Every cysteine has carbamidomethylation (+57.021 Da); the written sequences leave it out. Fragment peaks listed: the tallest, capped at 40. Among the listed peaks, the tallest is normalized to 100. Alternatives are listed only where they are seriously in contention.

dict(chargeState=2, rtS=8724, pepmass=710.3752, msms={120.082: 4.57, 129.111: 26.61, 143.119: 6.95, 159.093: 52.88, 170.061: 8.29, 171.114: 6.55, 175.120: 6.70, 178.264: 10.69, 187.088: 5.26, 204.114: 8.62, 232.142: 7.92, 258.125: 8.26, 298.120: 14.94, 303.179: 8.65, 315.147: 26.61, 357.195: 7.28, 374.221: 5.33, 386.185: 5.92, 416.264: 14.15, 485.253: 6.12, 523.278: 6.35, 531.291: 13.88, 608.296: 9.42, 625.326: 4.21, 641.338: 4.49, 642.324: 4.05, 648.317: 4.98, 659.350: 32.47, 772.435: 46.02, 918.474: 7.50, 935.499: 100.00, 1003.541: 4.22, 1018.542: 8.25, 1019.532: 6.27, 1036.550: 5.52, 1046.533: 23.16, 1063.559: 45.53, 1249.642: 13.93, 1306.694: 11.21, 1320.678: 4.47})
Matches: {"VAWQYIQDLAGR": "almost certain"}
PTMs: none | Calculated mass: 1418.7306 Da | Cleavages seen: 11 of 11 | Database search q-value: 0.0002 | Protein match: Hypothetical conserved protein (RHE_CH01830, Q2K963) | Location: 271-282 | Species: Rhizobium etli
Interpreted peaks:
935.499  y8
159.093  imm W
772.435  y7
1063.559  y9
659.350  y6
315.147  int WQ
1046.533  y9-NH3
416.264  y4
1249.642  y10
531.291  y5
303.179  y3
258.125  int AW
232.142  y2
918.474  y8-NH3
357.195  b3
143.119  a2
175.120  y1
171.114  b2
523.278  y9-H2O²⁺
485.253  b4
386.185  int AWQ
648.317  b5
641.338  y6-H2O
1320.678  y11
625.326  y10²⁺
642.324  y6-NH3

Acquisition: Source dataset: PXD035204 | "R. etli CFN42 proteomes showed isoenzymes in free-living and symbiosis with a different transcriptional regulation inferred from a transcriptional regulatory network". The sample was prepared from Rhizobium etli CFN 42. Conditions of this sample: strain: CFN42; material: bacteroids from root nodules; setting: symbiosis with Phaseolus vulgaris; time: 18 days post-inoculation. Proteins were proteolysed with trypsin. Data were collected with HCD fragmentation on LTQ.